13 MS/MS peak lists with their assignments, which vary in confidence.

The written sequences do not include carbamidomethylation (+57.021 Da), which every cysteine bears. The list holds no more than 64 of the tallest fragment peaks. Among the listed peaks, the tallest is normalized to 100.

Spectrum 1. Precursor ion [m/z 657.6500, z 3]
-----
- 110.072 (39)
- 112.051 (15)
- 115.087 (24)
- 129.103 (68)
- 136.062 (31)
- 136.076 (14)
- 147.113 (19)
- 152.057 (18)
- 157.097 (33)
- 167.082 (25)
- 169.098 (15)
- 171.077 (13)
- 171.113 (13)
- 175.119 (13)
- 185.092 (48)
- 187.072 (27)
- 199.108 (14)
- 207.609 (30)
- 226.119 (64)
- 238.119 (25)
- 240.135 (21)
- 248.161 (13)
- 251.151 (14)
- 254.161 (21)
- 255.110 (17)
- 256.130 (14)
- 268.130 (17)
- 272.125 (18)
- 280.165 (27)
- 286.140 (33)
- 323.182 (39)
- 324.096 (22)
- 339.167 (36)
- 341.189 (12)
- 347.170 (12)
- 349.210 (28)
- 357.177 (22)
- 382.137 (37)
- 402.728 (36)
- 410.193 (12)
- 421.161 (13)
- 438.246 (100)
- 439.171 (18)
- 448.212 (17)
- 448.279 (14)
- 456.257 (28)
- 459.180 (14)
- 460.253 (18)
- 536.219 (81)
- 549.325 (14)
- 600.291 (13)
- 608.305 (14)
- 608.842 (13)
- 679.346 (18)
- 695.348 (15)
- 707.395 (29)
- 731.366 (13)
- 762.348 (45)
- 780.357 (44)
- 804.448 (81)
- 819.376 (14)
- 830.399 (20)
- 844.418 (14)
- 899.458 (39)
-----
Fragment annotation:
| m/z | ion |
|---|---|
| 129.103 | a2 |
| 147.113 | y1 |
| 157.097 | b2 |
| 226.119 | b3-98 |
| 238.119 | int(PSA-18) |
| 248.161 | y2 |
| 256.130 | int(PSA) |
| 268.130 | int(TPS-18) |
| 286.140 | int(TPS) |
| 324.096 | b3 |
| 349.210 | y3 |
| 357.177 | int(TPSA) |
| 402.728 | y8^2 |
| 448.279 | y4 |
| 549.325 | y5 |
| 608.305 | b7-98 |
| 679.346 | b8-98 |
| 707.395 | y7 |
| 804.448 | y8 |
Best match: GVS(+79.97)PTPSATSTTPSATVTTK
Confidence in the match: 0.65
Other contenders: GVSPTPSATS(+79.97)TTPSATVTTK 0.10; GVSPT(+79.97)PSATSTTPSATVTTK 0.05; GVSPTPS(+79.97)ATSTTPSATVTTK 0.05

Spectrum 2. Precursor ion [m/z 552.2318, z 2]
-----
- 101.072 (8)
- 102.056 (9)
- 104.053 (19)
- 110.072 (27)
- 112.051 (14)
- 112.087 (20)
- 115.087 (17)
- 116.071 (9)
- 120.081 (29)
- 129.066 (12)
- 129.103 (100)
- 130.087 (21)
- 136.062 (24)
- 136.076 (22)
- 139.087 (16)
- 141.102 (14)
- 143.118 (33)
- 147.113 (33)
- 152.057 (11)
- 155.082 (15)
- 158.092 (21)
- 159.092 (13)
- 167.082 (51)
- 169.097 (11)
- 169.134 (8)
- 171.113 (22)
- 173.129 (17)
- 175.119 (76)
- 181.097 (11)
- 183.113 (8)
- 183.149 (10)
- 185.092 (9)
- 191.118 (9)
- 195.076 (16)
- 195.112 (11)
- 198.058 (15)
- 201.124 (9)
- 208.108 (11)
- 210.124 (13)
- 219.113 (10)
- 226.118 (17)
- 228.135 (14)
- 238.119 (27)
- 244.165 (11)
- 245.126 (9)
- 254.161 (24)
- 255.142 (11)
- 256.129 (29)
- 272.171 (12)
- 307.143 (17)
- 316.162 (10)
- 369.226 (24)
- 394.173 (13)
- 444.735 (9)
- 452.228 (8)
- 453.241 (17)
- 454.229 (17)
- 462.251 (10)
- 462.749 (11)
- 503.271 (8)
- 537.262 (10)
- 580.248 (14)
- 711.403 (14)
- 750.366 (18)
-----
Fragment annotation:
| m/z | ion |
|---|---|
| 129.103 | y1-18 |
| 130.087 | y1-17 |
| 147.113 | y1 |
| 159.092 | Imm-W |
| 256.129 | b3-98 |
| 307.143 | y2 |
| 394.173 | y3 |
| 580.248 | y4 |
| 750.366 | y6 |
Best match: SS(+79.97)VGIWSCK
Confidence in the match: 0.50
Other contenders: S(+79.97)SVGIWSCK 0.40

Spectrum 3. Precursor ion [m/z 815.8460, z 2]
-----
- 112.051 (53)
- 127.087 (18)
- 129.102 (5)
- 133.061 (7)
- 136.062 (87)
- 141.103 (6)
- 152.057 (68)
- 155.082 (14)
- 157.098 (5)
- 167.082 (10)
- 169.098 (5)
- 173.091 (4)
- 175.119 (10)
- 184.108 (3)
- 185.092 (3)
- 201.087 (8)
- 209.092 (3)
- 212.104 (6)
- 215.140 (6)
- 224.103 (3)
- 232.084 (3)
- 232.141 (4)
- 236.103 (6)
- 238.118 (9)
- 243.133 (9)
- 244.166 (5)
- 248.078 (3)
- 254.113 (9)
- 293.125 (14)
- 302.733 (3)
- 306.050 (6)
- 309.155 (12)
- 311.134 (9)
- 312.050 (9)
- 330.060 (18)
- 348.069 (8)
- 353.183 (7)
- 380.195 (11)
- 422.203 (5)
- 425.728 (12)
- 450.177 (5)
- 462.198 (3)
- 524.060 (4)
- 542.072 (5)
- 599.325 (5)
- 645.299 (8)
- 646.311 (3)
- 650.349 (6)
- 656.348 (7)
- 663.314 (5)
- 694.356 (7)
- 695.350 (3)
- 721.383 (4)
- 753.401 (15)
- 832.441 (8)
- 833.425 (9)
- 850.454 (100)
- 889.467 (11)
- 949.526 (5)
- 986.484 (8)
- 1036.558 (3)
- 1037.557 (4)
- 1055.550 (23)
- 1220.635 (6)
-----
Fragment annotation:
| m/z | ion |
|---|---|
| 141.103 | a2 |
| 169.098 | b2 |
| 175.119 | y1 |
| 238.118 | b3-98 |
| 309.155 | b4-98 |
| 380.195 | b5-98 |
| 599.325 | y13-98^2 |
| 650.349 | y6 |
| 721.383 | y7 |
| 889.467 | y9 |
| 1055.550 | y11-98 |
Best match: APS(+79.97)AAPS(+79.97)PAASSTSLR
Confidence in the match: 0.90
Share of listed intensity explained: 14%

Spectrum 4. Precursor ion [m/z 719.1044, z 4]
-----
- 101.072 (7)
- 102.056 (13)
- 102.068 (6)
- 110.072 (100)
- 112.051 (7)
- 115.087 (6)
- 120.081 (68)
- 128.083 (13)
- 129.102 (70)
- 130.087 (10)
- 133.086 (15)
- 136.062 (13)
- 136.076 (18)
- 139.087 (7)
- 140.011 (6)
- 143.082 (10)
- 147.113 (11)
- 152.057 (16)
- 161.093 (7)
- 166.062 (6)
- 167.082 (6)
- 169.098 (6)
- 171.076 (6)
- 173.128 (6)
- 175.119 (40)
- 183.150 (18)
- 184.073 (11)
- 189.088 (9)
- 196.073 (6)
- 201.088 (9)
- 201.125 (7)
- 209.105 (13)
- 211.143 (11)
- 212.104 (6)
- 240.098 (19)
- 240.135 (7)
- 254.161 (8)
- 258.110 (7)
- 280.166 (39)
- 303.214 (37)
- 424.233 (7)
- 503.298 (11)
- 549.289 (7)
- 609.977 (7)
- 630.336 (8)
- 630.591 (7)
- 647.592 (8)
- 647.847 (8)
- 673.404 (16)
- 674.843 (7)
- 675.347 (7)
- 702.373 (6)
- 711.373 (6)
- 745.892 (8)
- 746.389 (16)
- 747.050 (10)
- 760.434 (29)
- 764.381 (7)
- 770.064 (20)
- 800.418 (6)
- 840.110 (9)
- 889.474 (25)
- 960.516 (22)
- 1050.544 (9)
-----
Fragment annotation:
| m/z | ion |
|---|---|
| 102.056 | Imm-E |
| 110.072 | Imm-H |
| 120.081 | Imm-F |
| 161.093 | a2 |
| 171.076 | b2-18 |
| 175.119 | y1 |
| 183.150 | int(PL-28) |
| 189.088 | b2 |
| 201.088 | int(AE) |
| 209.105 | int(AH) |
| 211.143 | int(PL) |
| 254.161 | int(RP) |
| 258.110 | b3-98 |
| 303.214 | y2 |
| 503.298 | y4 |
| 549.289 | y10^2 |
| 630.336 | y23^4 |
| 630.591 | y23^4 isotope |
| 673.404 | y6 |
| 746.389 | y20^3 |
| 760.434 | y7 |
| 770.064 | y21^3 |
| 840.110 | y23^3 |
| 889.474 | y8 |
| 960.516 | y9 |
| 1050.544 | y19^2 |
Best match: TSS(+79.97)PLAHFESRPLVSSHAESGLAEKR
Confidence in the match: 0.80
Other contenders: TS(+79.97)SPLAHFESRPLVSSHAESGLAEKR 0.10

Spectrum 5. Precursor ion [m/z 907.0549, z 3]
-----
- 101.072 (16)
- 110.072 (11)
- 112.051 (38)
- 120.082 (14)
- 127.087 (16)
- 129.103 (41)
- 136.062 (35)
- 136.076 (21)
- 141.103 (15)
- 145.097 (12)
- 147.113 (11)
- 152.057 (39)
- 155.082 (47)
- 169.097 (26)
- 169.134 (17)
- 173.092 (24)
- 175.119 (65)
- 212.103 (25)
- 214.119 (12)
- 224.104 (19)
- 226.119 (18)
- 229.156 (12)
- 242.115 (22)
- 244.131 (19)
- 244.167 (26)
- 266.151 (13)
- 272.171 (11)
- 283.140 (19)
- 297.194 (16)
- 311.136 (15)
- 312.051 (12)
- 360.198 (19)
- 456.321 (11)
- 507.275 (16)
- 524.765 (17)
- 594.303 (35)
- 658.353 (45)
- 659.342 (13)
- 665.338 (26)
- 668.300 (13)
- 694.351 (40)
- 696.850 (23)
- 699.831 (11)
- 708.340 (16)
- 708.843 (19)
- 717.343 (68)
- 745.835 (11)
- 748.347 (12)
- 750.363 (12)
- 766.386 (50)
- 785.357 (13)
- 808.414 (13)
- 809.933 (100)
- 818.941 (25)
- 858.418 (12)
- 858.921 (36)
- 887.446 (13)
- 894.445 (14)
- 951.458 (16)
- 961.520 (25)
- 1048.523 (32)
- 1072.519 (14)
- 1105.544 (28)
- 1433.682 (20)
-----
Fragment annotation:
| m/z | ion |
|---|---|
| 101.072 | Imm-Q |
| 120.082 | Imm-F |
| 175.119 | y1 |
| 212.103 | int(GGP) |
| 224.104 | int(PGS-18) |
| 242.115 | int(PGS) |
| 283.140 | int(PGQ) |
| 360.198 | y3 |
| 507.275 | y4 |
| 524.765 | y10^2 |
| 594.303 | y5 |
| 665.338 | y6 |
| 708.340 | y15-18^2 |
| 708.843 | y15-18^2 isotope |
| 717.343 | y15^2 |
| 766.386 | y7 |
| 894.445 | y8 |
| 951.458 | y9 |
| 1048.523 | y10 |
| 1105.544 | y11 |
| 1433.682 | y15 |
Best match: AQGS(+79.97)GSS(+79.97)LGGPGGLPGSSGPGQTASFGQR
Confidence in the match: 0.35
Other contenders: AQGS(+79.97)GS(+79.97)SLGGPGGLPGSSGPGQTASFGQR 0.25; AQGSGS(+79.97)S(+79.97)LGGPGGLPGSSGPGQTASFGQR 0.25

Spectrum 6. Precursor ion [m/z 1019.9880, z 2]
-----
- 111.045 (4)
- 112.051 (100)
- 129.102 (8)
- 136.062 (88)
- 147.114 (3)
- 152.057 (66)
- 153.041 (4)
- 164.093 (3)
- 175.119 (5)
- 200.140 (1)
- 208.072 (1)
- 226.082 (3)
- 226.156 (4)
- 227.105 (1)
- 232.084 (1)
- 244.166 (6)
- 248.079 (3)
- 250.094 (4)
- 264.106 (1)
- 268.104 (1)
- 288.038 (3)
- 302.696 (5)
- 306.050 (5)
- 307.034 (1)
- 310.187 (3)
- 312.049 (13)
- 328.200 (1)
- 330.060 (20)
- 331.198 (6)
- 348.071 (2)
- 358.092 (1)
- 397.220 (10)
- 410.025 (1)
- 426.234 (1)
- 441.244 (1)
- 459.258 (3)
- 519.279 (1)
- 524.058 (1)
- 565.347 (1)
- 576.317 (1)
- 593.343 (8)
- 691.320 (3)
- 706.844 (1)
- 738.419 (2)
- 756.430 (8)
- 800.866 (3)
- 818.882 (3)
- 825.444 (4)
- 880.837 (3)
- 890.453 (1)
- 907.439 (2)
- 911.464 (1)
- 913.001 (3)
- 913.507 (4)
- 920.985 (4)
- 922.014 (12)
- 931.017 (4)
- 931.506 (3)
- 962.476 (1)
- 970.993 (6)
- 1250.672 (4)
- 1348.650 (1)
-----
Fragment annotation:
| m/z | ion |
|---|---|
| 129.102 | y1-18 |
| 147.114 | y1 |
| 200.140 | b2 |
| 226.156 | y2-18 |
| 244.166 | y2 |
| 310.187 | b3-18 |
| 328.200 | b3 |
| 331.198 | y3 |
| 397.220 | b4-98 |
| 441.244 | y4-18 |
| 459.258 | y4 |
| 593.343 | b6-98 |
| 691.320 | b6 |
| 738.419 | y7-18 |
| 756.430 | y7 |
| 825.444 | y8-98 |
| 970.993 | prec-98^2 |
| 1250.672 | y12-98 |
| 1348.650 | y12 |
Best match: KAQS(+79.97)PVPEAKS(+79.97)PTVQSPK
Confidence in the match: 0.90
Share of listed intensity explained: 17%

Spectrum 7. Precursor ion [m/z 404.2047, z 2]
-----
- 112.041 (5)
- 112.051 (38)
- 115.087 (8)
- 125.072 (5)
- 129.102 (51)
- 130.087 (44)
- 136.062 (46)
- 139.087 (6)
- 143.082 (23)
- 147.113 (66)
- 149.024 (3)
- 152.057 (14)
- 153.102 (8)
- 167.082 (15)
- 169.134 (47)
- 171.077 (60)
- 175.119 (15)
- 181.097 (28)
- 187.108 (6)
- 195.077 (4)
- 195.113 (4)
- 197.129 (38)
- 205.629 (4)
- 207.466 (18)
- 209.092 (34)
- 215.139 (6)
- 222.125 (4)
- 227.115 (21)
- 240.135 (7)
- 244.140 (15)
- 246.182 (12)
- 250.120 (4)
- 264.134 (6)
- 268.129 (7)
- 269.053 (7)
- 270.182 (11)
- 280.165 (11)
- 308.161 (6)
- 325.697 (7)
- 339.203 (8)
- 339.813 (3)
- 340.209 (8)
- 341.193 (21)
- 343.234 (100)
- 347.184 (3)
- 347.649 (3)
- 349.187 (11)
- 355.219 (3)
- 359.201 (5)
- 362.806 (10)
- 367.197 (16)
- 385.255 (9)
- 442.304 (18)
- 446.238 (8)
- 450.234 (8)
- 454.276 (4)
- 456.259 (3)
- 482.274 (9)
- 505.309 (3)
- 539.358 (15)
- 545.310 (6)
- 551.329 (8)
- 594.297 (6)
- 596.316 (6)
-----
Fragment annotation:
| m/z | ion |
|---|---|
| 129.102 | y1-18 |
| 130.087 | y1-17 |
| 147.113 | y1 |
| 171.077 | b2-98 |
| 246.182 | y2 |
| 268.129 | b3-98 |
| 269.053 | b2 |
| 270.182 | y5^2 |
| 343.234 | y3 |
| 355.219 | prec-98^2 |
| 367.197 | b4-98 |
| 442.304 | y4 |
| 539.358 | y5 |
Best match: ST(+79.97)PVPVK
Confidence in the match: 0.50
Other contenders: S(+79.97)TPVPVK 0.45

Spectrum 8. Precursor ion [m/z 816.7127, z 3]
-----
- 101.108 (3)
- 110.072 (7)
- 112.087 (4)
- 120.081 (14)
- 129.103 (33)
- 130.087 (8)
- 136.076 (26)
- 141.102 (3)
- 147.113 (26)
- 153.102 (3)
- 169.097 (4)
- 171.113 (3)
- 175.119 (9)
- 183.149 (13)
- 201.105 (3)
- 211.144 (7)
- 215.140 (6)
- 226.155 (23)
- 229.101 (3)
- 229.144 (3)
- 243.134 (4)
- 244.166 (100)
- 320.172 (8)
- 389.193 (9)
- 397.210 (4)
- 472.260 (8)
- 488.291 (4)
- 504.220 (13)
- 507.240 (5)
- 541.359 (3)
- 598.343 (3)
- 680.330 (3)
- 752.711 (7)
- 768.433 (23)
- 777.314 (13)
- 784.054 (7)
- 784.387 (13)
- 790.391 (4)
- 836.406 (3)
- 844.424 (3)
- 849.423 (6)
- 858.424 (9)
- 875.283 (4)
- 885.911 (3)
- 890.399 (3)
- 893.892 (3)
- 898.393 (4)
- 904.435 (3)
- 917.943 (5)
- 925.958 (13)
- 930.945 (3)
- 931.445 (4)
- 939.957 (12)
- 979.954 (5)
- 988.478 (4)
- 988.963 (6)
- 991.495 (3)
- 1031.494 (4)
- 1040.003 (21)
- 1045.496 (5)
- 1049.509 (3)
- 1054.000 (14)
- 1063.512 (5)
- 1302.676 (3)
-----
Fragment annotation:
| m/z | ion |
|---|---|
| 101.108 | Imm-K |
| 112.087 | Imm-R-17 |
| 129.103 | y1-18 |
| 130.087 | y1-17 |
| 136.076 | Imm-Y |
| 141.102 | int(PA-28) |
| 147.113 | y1 |
| 169.097 | int(PA) |
| 201.105 | int(PM-28) |
| 215.140 | int(IE-28) |
| 226.155 | y2-18 |
| 229.101 | int(PM) |
| 243.134 | int(IE) |
| 244.166 | y2 |
| 320.172 | b2 |
| 389.193 | b3-98 |
| 472.260 | y4 |
| 504.220 | b4-98 |
| 777.314 | b7-98 |
| 784.054 | prec-98^3 |
| 784.387 | prec-98^3 isotope |
| 858.424 | b16-98^2 |
| 890.399 | b8-98 |
| 939.957 | b17-98^2 |
| 988.478 | b18-98^2 |
| 991.495 | y9 |
| 1054.000 | b19-98^2 |
Best match: RYS(+79.97)DSADIAIERPASTYPMPK
Confidence in the match: 0.95
Share of listed intensity explained: 62%

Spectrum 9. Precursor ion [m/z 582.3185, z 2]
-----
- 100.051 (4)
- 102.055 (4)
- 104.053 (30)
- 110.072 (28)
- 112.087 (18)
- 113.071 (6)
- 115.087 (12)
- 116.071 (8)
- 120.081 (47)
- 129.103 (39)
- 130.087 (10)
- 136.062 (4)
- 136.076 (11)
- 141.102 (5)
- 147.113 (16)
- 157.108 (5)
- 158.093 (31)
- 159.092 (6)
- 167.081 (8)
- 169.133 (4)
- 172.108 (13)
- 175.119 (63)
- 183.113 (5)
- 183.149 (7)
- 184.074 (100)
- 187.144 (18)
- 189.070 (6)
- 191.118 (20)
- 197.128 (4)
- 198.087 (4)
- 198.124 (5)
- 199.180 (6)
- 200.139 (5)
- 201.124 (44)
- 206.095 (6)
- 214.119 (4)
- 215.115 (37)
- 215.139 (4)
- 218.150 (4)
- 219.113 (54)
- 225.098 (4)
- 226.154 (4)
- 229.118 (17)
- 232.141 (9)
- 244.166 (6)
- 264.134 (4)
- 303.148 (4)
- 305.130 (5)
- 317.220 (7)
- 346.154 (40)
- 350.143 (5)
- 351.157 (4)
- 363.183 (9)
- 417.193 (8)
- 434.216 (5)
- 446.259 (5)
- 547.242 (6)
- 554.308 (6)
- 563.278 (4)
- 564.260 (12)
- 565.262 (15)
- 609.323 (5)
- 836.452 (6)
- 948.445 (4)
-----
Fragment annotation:
| m/z | ion |
|---|---|
| 102.055 | Imm-E |
| 129.103 | y1-18 |
| 130.087 | y1-17 |
| 136.076 | Imm-Y |
| 147.113 | y1 |
| 201.124 | a2 |
| 229.118 | b2 |
| 317.220 | y3 |
| 446.259 | y4 |
| 609.323 | y5 |
| 836.452 | y7 |
Best match: DLVNLYEGLK
Confidence in the match: 0.90
Share of listed intensity explained: 18%

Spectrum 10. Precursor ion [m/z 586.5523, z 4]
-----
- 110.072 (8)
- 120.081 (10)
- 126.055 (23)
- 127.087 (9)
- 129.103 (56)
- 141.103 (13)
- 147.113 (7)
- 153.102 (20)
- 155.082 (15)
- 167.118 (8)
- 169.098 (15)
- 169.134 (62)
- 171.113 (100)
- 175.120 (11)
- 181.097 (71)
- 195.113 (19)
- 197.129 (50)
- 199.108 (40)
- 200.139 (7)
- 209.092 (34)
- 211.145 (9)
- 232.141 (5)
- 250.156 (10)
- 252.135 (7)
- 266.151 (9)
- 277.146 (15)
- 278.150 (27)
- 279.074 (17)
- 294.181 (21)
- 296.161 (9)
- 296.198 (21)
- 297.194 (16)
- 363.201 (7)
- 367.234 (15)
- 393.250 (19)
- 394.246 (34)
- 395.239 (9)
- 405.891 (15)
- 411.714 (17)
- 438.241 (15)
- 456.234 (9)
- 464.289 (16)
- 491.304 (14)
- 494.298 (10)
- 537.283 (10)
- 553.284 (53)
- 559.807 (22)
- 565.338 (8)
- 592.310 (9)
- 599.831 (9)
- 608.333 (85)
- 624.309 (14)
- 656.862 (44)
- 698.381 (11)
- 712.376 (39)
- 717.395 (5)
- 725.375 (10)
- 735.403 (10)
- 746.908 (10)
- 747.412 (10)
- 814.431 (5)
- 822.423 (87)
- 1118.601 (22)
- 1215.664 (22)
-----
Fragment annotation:
| m/z | ion |
|---|---|
| 110.072 | Imm-H |
| 141.103 | int(PA-28) |
| 167.118 | int(PP-28) |
| 169.098 | int(PA) |
| 169.134 | int(PV-28) |
| 171.113 | a2 |
| 175.120 | y1 |
| 181.097 | b2-18 |
| 195.113 | int(PP) |
| 197.129 | int(PV) |
| 199.108 | b2 |
| 200.139 | int(AK) |
| 232.141 | y2 |
| 266.151 | int(PPA) |
| 277.146 | y5^2 |
| 278.150 | b3-18 |
| 279.074 | int(PT(+79.97)) |
| 294.181 | int(PPV) |
| 296.161 | b3 |
| 296.198 | int(PVV) |
| 297.194 | int(PAK) |
| 363.201 | int(PPPA) |
| 367.234 | int(PVVA) |
| 393.250 | int(PPVV) |
| 394.246 | int(PPAK) |
| 405.891 | y12^3 |
| 411.714 | y8^2 |
| 438.241 | y13^3 |
| 456.234 | y4 |
| 464.289 | int(PPVVA) |
| 494.298 | b5 |
| 553.284 | y5 |
| 559.807 | y11^2 |
| 565.338 | b6 |
| 608.333 | y12^2 |
| 656.862 | y13^2 |
| 698.381 | y14-98^2 |
| 725.375 | y7 |
| 735.403 | b8-18 |
| 746.908 | y15-98^2 |
| 747.412 | y15-98^2 isotope |
| 822.423 | y8 |
| 1118.601 | y11 |
| 1215.664 | y12 |
Best match: TPPVVASTPT(+79.97)PPPAKPTAPSHGR
Confidence in the match: 0.90
Other contenders: TPPVVAST(+79.97)PTPPPAKPTAPSHGR 0.05
Share of listed intensity explained: 78%

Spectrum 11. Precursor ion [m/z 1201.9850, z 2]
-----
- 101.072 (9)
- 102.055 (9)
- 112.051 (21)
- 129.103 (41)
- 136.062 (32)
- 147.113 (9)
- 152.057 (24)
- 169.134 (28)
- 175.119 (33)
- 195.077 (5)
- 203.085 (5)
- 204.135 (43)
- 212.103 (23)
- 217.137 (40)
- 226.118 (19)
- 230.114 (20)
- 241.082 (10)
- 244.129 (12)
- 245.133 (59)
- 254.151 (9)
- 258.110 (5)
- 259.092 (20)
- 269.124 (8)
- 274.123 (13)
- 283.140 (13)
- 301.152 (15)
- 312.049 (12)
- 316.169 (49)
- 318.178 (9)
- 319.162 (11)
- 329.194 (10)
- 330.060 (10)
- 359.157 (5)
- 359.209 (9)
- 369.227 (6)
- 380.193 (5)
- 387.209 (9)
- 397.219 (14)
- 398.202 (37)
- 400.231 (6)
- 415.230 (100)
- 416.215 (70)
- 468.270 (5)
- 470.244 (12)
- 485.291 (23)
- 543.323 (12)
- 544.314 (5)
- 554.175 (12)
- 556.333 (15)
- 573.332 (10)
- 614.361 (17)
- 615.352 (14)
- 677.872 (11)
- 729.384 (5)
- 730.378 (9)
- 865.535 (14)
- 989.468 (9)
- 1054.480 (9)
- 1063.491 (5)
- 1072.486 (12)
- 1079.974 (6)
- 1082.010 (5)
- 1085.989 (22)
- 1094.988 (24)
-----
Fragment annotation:
| m/z | ion |
|---|---|
| 101.072 | Imm-Q |
| 102.055 | Imm-E |
| 129.103 | y1-18 |
| 147.113 | y1 |
| 204.135 | y2 |
| 217.137 | a2 |
| 226.118 | int(AAT-18) |
| 244.129 | int(AAT) |
| 245.133 | b2 |
| 269.124 | int(PNG) |
| 274.123 | int(MAA) |
| 301.152 | y3-17 |
| 316.169 | b3 |
| 318.178 | y3 |
| 359.157 | int(TQE) |
| 359.209 | a4 |
| 387.209 | b4 |
| 397.219 | y4-18 |
| 398.202 | y4-17 |
| 415.230 | y4 |
| 470.244 | b5-18 |
| 543.323 | y5 |
| 614.361 | y6 |
| 729.384 | y7 |
| 989.468 | y9 |
Best match: LMAATQEES(+79.97)DEEMEDAKPNGK
Confidence in the match: 0.80
Other contenders: LMAAT(+79.97)QEESDEEMEDAKPNGK 0.20

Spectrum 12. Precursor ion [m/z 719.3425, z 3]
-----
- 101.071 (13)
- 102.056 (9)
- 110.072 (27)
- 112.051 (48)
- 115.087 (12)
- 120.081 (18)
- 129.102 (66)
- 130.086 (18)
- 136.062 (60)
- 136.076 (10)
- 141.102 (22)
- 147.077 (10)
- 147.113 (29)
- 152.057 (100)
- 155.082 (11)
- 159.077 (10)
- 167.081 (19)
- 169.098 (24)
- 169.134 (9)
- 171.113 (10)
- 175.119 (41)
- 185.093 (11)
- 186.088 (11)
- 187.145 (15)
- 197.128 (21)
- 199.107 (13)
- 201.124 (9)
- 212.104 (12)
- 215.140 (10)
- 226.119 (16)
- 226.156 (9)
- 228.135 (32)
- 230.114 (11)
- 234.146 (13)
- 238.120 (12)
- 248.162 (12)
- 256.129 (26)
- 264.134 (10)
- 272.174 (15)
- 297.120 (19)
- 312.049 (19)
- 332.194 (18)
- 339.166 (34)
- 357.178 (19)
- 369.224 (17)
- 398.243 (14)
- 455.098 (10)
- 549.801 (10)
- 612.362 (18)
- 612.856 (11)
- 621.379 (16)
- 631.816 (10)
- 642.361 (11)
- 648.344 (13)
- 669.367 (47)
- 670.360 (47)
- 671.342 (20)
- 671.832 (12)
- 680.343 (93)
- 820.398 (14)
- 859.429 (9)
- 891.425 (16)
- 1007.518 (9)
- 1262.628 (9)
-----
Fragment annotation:
| m/z | ion |
|---|---|
| 110.072 | Imm-H |
| 129.102 | y1-18 |
| 130.086 | y1-17 |
| 147.077 | a2 |
| 147.113 | y1 |
| 186.088 | int(GGA) |
| 201.124 | y2-17 |
| 212.104 | int(GGP) |
| 256.129 | b3-18 |
| 332.194 | y4 |
| 357.178 | b4-18 |
| 631.816 | y14^2 |
| 642.361 | y8 |
| 671.342 | y15-18^2 |
| 671.832 | y15-17^2 |
| 680.343 | y15^2 |
| 891.425 | y19^2 |
| 1262.628 | y14 |
Best match: SSVTIS(+79.97)AAPPSHNANGGPVGGAK
Confidence in the match: 0.40
Other contenders: S(+79.97)SVTISAAPPSHNANGGPVGGAK 0.25; SSVT(+79.97)ISAAPPSHNANGGPVGGAK 0.10; SS(+79.97)VTISAAPPSHNANGGPVGGAK 0.10

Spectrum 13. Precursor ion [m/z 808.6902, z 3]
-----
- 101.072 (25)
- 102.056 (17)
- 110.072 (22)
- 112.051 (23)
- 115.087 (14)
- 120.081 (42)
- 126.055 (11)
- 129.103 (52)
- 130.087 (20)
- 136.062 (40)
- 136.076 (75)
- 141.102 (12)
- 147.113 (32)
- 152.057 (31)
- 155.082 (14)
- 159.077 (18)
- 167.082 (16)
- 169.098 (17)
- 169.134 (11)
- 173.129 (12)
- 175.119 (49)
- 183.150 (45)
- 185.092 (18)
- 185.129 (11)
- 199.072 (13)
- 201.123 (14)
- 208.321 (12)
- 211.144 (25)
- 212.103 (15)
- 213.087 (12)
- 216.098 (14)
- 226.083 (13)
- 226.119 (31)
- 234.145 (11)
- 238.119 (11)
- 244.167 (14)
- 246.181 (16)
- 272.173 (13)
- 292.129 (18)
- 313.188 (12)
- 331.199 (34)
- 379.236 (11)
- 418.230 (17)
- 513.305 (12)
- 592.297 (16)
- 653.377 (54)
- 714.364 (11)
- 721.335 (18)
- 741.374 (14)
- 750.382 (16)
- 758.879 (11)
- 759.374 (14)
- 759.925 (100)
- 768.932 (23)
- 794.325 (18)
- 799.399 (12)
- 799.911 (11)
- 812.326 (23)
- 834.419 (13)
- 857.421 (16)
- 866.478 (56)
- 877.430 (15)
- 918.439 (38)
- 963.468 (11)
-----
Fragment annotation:
| m/z | ion |
|---|---|
| 101.072 | Imm-Q |
| 102.056 | Imm-E |
| 129.103 | y1-18 |
| 130.087 | y1-17 |
| 136.076 | Imm-Y |
| 147.113 | y1 |
| 234.145 | y2 |
| 313.188 | y3-18 |
| 331.199 | y3 |
| 418.230 | y4 |
| 592.297 | y6 |
| 714.364 | b7-98 |
| 721.335 | y7 |
| 794.325 | b7-18 |
| 812.326 | b7 |
| 834.419 | y8 |
| 877.430 | b8-98 |
| 963.468 | y9 |
Best match: RSSS(+79.97)VSQYASAQEEIESSSPSK
Confidence in the match: 0.30
Other contenders: RSS(+79.97)SVSQYASAQEEIESSSPSK 0.25; RS(+79.97)SSVSQYASAQEEIESSSPSK 0.20; RSSSVS(+79.97)QYASAQEEIESSSPSK 0.15

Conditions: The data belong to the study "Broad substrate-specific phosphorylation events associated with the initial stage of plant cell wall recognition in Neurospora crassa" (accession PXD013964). Source organism: Neurospora crassa. The protease here was trypsin. For these measurements the instrument was Q Exactive.